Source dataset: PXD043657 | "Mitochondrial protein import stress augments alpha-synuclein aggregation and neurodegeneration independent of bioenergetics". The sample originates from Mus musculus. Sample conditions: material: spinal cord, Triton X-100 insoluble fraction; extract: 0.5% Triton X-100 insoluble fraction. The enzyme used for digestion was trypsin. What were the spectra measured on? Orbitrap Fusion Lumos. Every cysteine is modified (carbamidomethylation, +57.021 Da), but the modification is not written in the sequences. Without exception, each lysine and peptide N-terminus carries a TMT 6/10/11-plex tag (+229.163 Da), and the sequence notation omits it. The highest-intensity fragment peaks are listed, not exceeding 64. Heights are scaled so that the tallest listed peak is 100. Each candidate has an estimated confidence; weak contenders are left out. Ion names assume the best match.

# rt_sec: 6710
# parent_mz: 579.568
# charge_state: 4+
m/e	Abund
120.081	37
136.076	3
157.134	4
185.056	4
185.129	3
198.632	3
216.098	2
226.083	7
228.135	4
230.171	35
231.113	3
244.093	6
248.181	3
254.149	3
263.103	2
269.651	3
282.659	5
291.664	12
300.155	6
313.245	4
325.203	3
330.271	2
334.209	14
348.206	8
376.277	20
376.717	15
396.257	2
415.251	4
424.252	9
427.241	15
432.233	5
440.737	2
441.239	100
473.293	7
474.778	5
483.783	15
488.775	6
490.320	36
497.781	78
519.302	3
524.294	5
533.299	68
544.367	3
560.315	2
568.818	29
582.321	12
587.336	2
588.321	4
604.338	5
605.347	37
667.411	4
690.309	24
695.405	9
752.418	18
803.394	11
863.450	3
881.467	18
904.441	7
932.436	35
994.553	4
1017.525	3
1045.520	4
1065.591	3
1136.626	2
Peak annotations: 376.277 [y1 +K]; 490.320 [y2 +N]; 605.347 [y3 +D]; 424.252 [b2 +GH]; 582.321 [b4 +TG]; 291.664 [b4++]; 695.405 [b5 +I]; 348.206 [b5++]; 376.717 [b6++ +G]; 881.467 [b7 +E]; 441.239 [b7++]; 994.553 [b8 +L]; 497.781 [b8++]; 1065.591 [b9 +A]; 533.299 [b9++]; 1136.626 [b10 +A]; 568.818 [b10++]; 604.338 [b11++ +A]; 473.293 [y2-NH3]; 587.336 [y3-H2O]; 588.321 [y3-NH3]; 254.149 [b3-H2O++]; 282.659 [b4-H2O++]; 432.233 [b7-H2O++]; 488.775 [b8-H2O++]; 524.294 [b9-H2O++]; 396.257 [a2]; 667.411 [a5]; 157.134 [internal LA-CO]; 185.129 [internal LA]; 216.098 [internal NE-CO]; 226.083 [internal NE-H2O]; 228.135 [internal LN]; 244.093 [internal NE]; 263.103 [internal FD]; 300.155 [internal IGE]; 120.081 [imm. F]; 230.171 [intact tag]
ID: GHTGIGELAAALNEFDNK
Confidence: confident, 98%
Competing matches: none found
Intensity explained: 76% | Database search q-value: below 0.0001 | From protein: Catenin alpha-2 (Ctnna2, Q61301) | Species: Mus musculus | Observed mass: 2314.243 Da